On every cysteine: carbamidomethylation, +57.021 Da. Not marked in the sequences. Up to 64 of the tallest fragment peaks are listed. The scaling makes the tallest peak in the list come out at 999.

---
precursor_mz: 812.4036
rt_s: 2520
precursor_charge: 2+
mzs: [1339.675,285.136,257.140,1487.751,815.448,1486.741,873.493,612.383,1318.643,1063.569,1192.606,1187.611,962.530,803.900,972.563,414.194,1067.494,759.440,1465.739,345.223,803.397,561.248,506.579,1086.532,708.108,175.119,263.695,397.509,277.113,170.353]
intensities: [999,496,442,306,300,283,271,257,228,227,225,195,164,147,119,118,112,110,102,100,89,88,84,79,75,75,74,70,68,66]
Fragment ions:
175.119	y1+
257.140	a2+
285.136	b2+
345.223	y3+
414.194	b3-H2O+
561.248	b4+
803.397	precursor-H2O++
803.900	precursor-NH3++
815.448	y7+
1063.569	y9+
1192.606	y10+
1339.675	y11+
1486.741	y12+
1487.751	y12+ isotope
Matches:
1. HFFETFPMLEGIR (0.99)
Modified residues: none
Molecular formula: C77H110N18O19S
Precursor mass error: +0.7 ppm
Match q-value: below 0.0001
Source protein: Gamma-glutamylputrescine oxidoreductase (puuB2, A0A0D8FXG9)
Position in protein: 342-354

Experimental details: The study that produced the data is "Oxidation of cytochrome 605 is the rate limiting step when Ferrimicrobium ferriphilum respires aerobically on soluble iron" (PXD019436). Organism: Ferrimicrobium acidiphilum DSM 19497. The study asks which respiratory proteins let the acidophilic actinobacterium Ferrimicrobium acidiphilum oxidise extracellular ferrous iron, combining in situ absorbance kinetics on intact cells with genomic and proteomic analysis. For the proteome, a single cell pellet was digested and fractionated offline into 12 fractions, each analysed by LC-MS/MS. Experimental condition: strain: DSM 19497; material: cells. The protease used was trypsin. Mass spectrometer Orbitrap Fusion, fragmentation HCD.